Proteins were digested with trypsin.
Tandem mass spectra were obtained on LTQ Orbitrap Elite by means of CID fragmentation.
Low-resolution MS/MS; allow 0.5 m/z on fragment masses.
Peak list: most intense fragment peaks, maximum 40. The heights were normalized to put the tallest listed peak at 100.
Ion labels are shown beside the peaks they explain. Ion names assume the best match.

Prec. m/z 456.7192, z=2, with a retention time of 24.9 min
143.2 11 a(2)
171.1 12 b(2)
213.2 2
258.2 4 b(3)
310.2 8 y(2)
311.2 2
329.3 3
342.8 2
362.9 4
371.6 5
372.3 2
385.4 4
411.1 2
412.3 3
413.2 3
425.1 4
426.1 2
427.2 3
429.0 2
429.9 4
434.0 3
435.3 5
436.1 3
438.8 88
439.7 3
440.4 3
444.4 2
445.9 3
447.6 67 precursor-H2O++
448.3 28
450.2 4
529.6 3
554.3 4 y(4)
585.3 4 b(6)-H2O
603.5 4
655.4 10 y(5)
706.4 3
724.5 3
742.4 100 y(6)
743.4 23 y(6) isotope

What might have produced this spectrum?
GISTEDYK
Assignment confidence: secure
Also possible: none in contention

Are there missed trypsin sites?
Zero missed sites.

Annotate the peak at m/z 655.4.
m/z 655.4 is identified as y(5), representing the last 5 residues (TEDYK), charge 1+.